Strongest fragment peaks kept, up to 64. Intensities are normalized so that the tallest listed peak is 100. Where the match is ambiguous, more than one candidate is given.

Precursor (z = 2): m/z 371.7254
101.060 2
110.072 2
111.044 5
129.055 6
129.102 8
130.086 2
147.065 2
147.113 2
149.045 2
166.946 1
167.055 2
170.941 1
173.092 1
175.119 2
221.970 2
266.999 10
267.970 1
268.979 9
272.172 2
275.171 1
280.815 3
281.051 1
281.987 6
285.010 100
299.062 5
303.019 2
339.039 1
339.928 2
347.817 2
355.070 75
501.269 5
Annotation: 129.10 -> y1-H2O | 130.09 -> y1-NH3 | 147.11 -> y1 | 275.17 -> y3 | 501.27 -> y5
Possible peptides:
* KLPEGAK, high
Formula: C33H59N9O10
Error: -3.0 ppm
Intensity explained: 6%
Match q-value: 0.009
Neutral mass: 741.436 Da

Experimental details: Digested with trypsin. Spectrometer: Orbitrap Fusion. Fragment peaks have been charge-reduced to 1+ wherever their charge could be determined.